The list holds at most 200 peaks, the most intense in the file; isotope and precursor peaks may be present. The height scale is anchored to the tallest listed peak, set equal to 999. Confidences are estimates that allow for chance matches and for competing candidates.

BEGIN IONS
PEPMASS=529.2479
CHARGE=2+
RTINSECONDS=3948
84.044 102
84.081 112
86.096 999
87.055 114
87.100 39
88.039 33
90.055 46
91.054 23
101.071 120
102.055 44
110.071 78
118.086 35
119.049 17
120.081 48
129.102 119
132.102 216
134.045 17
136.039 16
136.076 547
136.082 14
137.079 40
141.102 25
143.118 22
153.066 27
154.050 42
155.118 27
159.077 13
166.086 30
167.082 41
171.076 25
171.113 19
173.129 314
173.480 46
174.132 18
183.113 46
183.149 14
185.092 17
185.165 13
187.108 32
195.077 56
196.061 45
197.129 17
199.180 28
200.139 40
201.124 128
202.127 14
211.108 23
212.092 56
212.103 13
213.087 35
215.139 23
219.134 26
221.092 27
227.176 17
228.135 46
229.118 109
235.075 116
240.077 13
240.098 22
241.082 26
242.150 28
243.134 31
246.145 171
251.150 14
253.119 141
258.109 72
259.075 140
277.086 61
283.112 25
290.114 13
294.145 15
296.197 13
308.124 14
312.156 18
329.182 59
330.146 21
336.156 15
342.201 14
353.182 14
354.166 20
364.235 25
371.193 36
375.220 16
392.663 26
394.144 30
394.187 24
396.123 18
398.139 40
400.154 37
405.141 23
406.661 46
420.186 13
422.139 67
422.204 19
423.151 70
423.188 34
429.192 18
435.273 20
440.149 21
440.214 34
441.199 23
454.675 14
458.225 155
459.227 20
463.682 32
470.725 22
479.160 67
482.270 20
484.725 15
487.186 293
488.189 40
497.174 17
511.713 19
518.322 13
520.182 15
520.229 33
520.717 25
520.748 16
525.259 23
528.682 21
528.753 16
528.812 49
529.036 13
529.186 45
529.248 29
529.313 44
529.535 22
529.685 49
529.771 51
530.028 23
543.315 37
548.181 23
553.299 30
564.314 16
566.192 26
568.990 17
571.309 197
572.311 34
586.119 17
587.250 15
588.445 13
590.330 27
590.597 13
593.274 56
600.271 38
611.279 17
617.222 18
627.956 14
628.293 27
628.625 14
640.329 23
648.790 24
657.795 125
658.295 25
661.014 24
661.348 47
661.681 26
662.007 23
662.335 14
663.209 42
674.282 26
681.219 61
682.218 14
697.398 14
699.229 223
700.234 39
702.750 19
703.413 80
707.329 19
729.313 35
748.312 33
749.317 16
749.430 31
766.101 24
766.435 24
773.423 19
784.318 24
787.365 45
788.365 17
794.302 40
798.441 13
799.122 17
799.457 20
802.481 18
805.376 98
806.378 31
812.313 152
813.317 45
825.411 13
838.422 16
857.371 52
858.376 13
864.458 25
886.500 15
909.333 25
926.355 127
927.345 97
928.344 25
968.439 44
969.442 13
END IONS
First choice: SLQEISM(ox)YA (prob. 0.99)
Molecular formula: C45H72N10O17S
Theoretical neutral mass: 1056.4798 Da
Matched intensity: 45%
Backbone bonds with an ion: 7 of 8
From protein: Fanconi anemia group M protein (FANCM, Q8IYD8)
Residues: 2004-2012
Organism: Homo sapiens
Ion assignments: 90.055 [y1], 253.119 [y2], 400.154 [y3], 487.186 [y4], 600.271 [y5], 729.313 [y6], 857.371 [y7], 201.124 [b2], 329.182 [b3], 458.225 [b4], 571.309 [b5], 805.376 [b7], 968.439 [b8], 336.156 [y3-64], 423.188 [y4-64], 183.113 [b2-18], 312.156 [b3-17], 440.214 [b4-18], 441.199 [b4-17], 553.299 [b5-18], 640.329 [b6-18], 787.365 [b7-18], 173.129 [a2], 543.315 [a5], 529.248 [p(2+)], 215.139 [EI-28 internal], 235.075 [SM(ox) internal], 240.098 [QE-18 internal], 242.150 [LQ internal], 243.134 [EI internal], 258.109 [QE internal], 353.182 [LQE-18 internal], 371.193 [LQE internal], 398.139 [SM(ox)Y internal], 84.044 [imm(E-18)], 86.096 [imm(L/I)], 101.071 [imm(Q)], 102.055 [imm(E)], 136.076 [imm(Y)], 87.100 [imm(L/I) isotope], 137.079 [imm(Y) isotope], 174.132 [a2 isotope], 202.127 [b2 isotope], 459.227 [b4 isotope], 488.189 [y4 isotope], 572.311 [b5 isotope], 788.365 [b7-18 isotope], 806.378 [b7 isotope], 858.376 [y7 isotope], 969.442 [b8 isotope]

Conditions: Species sampled: Homo sapiens. Recorded for this sample: run type: fraction series; strain: SK-N-MC expressing HLA-A*02:01; material: cells; health: Ewing sarcoma; treatment: interferon gamma; dose: 100 IU/mL; time: 24 h; extract: HLA class I peptides (bb7.2 immunoprecipitation); fraction: 10. No protease was used to prepare these peptides. Acquisition: HCD on Orbitrap Fusion.